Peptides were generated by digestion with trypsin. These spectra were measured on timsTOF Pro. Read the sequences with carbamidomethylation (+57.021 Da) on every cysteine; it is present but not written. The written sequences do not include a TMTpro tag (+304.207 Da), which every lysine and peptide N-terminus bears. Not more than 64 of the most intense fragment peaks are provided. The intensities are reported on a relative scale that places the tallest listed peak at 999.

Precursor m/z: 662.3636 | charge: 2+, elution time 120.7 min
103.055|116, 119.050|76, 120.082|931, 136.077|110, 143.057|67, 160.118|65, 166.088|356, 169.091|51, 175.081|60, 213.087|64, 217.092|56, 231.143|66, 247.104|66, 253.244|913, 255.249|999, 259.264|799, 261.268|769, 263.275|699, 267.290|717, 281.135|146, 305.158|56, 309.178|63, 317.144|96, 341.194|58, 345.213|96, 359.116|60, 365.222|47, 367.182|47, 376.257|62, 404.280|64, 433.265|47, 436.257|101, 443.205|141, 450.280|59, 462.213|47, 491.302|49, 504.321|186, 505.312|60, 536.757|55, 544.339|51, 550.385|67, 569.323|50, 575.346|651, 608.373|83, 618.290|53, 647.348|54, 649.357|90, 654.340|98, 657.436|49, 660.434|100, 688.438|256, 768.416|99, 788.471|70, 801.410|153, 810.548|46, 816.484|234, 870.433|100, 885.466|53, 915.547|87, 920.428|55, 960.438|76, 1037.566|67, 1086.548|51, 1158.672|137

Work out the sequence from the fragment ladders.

The uncharged mass of the precursor at m/z 662.3636 (2+) is 1322.713 Da.

The b ladder begins at 1.007 (a proton) and is read from the N-terminus:
b1 433.265: +432.258 = Q with the terminal +304.21
b3 575.346: +142.081 = tentatively A + A
b4 688.438: +113.092 = L/I
b5 816.484: +128.046 = Q
b6 915.547: +99.063 = V
From the last b ion to the whole peptide (MH+ - H2O): 390.16 = residues not identified by this step

Sequence with mass gaps: Q(142.081 Da)LQV(390.16 Da). L stands for leucine or isoleucine, which have the same mass.

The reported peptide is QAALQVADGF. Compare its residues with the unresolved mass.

142.081 = AA (calculated 142.074)
390.16 = ADGF (calculated 390.154)
Peptide mass: 1322.716 Da (calculated).

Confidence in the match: very high
Fragment assignments: {"imm F": 120.082, "y(1)": 166.088, "b(1)": 433.265, "b(3)": 575.346, "y(6)-H2O": 618.290, "a(4)": 660.434, "b(4)": 688.438, "b(5)": 816.484, "b(6)": 915.547}